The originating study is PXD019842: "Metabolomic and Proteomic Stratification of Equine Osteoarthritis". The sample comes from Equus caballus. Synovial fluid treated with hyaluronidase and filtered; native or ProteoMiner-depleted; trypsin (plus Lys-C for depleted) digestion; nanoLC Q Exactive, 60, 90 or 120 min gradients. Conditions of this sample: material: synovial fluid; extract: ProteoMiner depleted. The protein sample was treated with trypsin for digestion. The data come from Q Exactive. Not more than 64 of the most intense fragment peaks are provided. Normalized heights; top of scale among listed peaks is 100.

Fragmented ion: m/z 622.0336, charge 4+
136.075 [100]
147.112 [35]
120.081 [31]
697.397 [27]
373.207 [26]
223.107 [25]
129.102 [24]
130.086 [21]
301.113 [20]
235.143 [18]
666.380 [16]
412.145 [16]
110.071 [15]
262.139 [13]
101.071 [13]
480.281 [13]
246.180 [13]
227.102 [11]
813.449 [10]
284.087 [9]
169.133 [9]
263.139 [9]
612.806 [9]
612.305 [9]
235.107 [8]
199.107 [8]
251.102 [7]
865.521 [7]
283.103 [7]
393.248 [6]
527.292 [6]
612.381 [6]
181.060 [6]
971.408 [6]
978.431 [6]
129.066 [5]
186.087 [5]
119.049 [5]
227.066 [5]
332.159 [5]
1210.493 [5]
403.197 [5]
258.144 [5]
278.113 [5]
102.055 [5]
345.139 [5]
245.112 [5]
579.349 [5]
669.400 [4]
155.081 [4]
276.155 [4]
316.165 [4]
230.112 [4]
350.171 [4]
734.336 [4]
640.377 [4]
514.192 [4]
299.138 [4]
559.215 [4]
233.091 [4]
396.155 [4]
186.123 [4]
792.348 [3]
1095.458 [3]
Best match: VYSYYNLDETC[Carbamidomethyl]TRFYHPEK
ID confidence: fairly confident
Modified residues: carbamidomethylation on C11
Elemental formula: C113H157N27O35S
Calculated monoisotopic mass: 2484.1056 Da
Error: -0.1 ppm
Share of listed intensity explained: 54%
From protein: Complement C3 (C3, A0A9L0RG95)
Location: 1552-1570
Protein's organism: Equus caballus
Fragment annotation: 102.055 (E immonium), 110.071 (H immonium), 120.081 (F immonium), 129.102 (y1-H2O), 130.086 (y1-NH3), 136.075 (Y immonium), 147.112 (y1), 199.107 (int(PE-CO)), 223.107 (int(YS-CO)), 227.102 (int(PE)), 233.091 (int(YS-H2O)), 235.143 (a2), 251.102 (int(YS)), 258.144 (y2-H2O), 263.139 (b2), 276.155 (y2), 278.113 (int(YN)), 332.159 (b3-H2O), 350.171 (b3), 373.207 (y3), 734.336 (y11²⁺), 978.431 (y15-NH3²⁺)